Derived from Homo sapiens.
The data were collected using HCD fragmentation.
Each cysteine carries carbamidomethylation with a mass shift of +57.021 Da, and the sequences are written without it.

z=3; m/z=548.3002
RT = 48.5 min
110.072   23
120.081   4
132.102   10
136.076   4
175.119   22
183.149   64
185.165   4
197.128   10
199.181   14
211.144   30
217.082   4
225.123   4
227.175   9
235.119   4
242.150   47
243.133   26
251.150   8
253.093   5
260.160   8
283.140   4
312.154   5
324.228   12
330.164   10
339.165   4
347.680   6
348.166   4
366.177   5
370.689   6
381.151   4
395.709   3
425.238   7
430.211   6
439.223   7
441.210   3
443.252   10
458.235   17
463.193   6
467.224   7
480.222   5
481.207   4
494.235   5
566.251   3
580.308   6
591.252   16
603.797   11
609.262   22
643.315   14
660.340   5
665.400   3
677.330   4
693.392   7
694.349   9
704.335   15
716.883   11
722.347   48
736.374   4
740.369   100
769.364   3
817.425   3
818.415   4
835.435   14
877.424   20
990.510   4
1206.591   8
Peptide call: PILISEIHPGQPADR
Confidence: 99%
Mods: none
Monoisotopic mass: 1641.8839 Da
Bond coverage: 9 of 14
Protein's organism: Homo sapiens
Order not fixed by the main ion series: P1-I2, S5-E6, G10-Q11, P12-D14
Peak assignments: 175.119 [y_1]; 458.235 [y_4]; 643.315 [y_6]; 740.369 [y_7]; 370.689 [y_7^2+]; 877.424 [y_8]; 439.223 [y_8^2+]; 990.510 [y_9]; 1206.591 [y_11]; 603.797 [y_11^2+]; 660.340 [y_12^2+]; 716.883 [y_13^2+]; 211.144 [b_2]; 324.228 [b_3]; 441.210 [y_4-NH3]; 430.211 [y_8-H2O^2+]; 183.149 [a_2]; 199.181 [internal-IL-CO]; 217.082 [internal-SE]; 225.123 [internal-EI-H2O]; 227.175 [internal-IL]; 235.119 [internal-HP]; 243.133 [internal-EI]; 251.150 [internal-IH]; 283.140 [internal-PGQ]; 312.154 [internal-ISE-H2O]; 330.164 [internal-ISE]; 443.252 [internal-LISE]; 467.224 [internal-SEIH]; 110.072 [immonium H]